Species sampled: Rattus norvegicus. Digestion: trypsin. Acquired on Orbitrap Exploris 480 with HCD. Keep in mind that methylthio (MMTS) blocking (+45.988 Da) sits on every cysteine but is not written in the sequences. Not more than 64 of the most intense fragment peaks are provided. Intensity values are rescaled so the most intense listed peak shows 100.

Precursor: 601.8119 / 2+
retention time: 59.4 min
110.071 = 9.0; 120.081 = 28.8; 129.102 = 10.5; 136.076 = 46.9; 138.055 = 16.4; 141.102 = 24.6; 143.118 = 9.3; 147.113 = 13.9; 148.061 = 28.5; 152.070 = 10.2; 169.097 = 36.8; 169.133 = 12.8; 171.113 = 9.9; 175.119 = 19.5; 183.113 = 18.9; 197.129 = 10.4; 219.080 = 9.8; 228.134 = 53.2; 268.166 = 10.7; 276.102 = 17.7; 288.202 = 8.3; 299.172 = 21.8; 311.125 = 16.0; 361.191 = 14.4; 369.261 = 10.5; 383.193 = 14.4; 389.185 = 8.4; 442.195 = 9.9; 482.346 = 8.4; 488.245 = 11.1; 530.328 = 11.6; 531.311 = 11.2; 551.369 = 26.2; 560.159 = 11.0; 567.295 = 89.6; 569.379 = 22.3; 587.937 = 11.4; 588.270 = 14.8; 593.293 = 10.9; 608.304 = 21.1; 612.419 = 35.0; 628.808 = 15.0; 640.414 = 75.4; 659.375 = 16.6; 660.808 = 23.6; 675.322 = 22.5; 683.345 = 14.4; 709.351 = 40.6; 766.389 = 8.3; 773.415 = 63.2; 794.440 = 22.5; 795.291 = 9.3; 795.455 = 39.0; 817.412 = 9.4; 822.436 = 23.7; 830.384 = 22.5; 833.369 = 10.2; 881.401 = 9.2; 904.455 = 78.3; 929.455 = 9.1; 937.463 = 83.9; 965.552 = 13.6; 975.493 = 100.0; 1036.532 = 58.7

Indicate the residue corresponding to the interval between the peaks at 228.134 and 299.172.
Observed 71.038, residue mass 71.037, matched to alanine (A).

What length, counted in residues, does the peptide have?
Residues: 11.

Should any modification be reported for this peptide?
Negative.

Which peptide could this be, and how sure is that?
* GAVAMNEELLR - 99%

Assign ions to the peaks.
y1 (175.119), y2 (288.202), y4 (530.328), y5 (659.375), y6 (773.415), y7 (904.455), y8 (975.493), y8^2+ (488.245), b3 (228.134), b4 (299.172), prec-NH3^2+ (593.293)

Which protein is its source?
Desmoglein 2 (Dsg2, A0A8I6AG90), residues 776 to 786 (shared; other genes: 1).

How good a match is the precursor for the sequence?
The error is -2.7 ppm relative to the theoretical m/z of 601.8135.

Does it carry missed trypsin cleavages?
No.